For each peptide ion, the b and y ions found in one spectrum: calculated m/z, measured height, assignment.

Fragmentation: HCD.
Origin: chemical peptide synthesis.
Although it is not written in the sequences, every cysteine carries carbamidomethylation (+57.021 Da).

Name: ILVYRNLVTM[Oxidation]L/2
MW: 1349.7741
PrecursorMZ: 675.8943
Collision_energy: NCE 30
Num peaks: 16
227.175 769 b2
279.137 689 y2
326.244 70 b3
380.185 739 y3
436.771 140 b7^2
479.253 70 y4
610.347 60 b10^2
645.408 70 b5
759.451 100 b6
862.482 100 y7
872.535 370 b7
971.604 999 b8
1025.545 340 y8
1072.651 320 b9
1124.613 500 y9
1237.697 90 y10

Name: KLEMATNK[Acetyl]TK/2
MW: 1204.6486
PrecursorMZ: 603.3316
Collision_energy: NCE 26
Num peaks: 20
147.113 90 y1
242.186 200 b2
248.160 130 y2
371.229 150 b3
418.266 60 y3
479.755 60 b8^2
502.269 90 b4
530.279 40 b9^2
532.309 90 y4
539.284 20 y9^2
573.307 90 b5
633.357 260 y5
674.354 40 b6
704.394 370 y6
788.397 20 b7
835.434 460 y7
958.503 70 b8
964.477 999 y8
1059.550 100 b9
1077.561 689 y9

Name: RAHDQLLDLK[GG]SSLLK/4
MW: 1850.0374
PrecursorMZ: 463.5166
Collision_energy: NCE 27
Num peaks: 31
147.113 130 y1
183.106 20 b3^2
240.619 40 b4^2
260.197 90 y2
304.649 180 b5^2
361.191 260 b6^2
365.204 50 b3
373.281 30 y3
395.245 60 y6^2
417.733 90 b7^2
435.574 70 b10^3
451.787 140 y7^2
460.313 120 y4
464.585 20 b11^3
475.246 999 b8^2
480.231 80 b4
509.301 10 y8^2
531.290 40 b13^3
531.788 140 b9^2
547.345 659 y5
565.843 20 y9^2
608.290 80 b5
622.385 10 y10^2
652.857 10 b10^2
721.374 70 b6
789.483 40 y6
796.431 20 b13^2
834.458 40 b7
949.485 90 b8
1017.594 10 y8
1062.569 20 b9

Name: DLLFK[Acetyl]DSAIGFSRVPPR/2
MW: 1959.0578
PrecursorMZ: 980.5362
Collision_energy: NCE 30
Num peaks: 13
175.119 40 y1
229.118 140 b2
342.202 90 b3
369.224 250 y3
468.293 30 y4
593.838 999 y11^2
651.352 40 y12^2
736.404 30 y13^2
866.481 40 y15^2
915.516 30 y8
923.023 619 y16^2
1492.779 30 b13
1591.848 70 b14

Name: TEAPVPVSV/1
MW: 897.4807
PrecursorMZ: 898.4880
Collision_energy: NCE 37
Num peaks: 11
118.086 30 y1
205.118 500 y2
231.098 859 b2
302.135 599 b3
304.187 130 y3
399.187 390 b4
401.239 999 y4
498.256 90 b5
500.308 30 y5
595.309 40 b6
597.361 30 y6

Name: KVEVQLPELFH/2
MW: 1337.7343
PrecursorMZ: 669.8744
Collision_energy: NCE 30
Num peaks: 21
156.077 999 y1
228.171 130 b2
303.145 390 y2
357.213 130 b3
416.229 130 y3
456.282 140 b4
462.263 20 b8^2
518.805 10 b9^2
545.272 30 y4
584.340 70 b5
642.325 769 y5
697.424 330 b6
755.409 240 y6
794.477 10 b7
883.467 150 y7
923.520 110 b8
982.536 180 y8
1036.604 200 b9
1111.578 320 y9
1183.672 290 b10
1210.647 130 y10

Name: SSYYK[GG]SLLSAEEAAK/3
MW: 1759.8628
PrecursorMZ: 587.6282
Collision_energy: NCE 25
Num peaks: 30
147.113 50 y1
175.071 120 b2
218.150 20 y2
289.187 30 y3
309.658 10 y6^2
338.135 60 b3
353.174 60 y7^2
409.716 100 y8^2
415.688 10 b6^2
418.230 50 y4
472.230 30 b7^2
501.198 50 b4
528.772 30 b8^2
547.272 170 y5
572.288 40 b9^2
618.309 260 y6
630.843 130 y11^2
705.341 999 y7
712.375 220 y12^2
736.849 20 b12^2
743.336 70 b5
793.907 250 y13^2
818.425 470 y8
830.368 70 b6
837.423 20 y14^2
931.509 40 y9
943.452 220 b7
1018.542 100 y10
1056.536 40 b8
1260.679 10 y11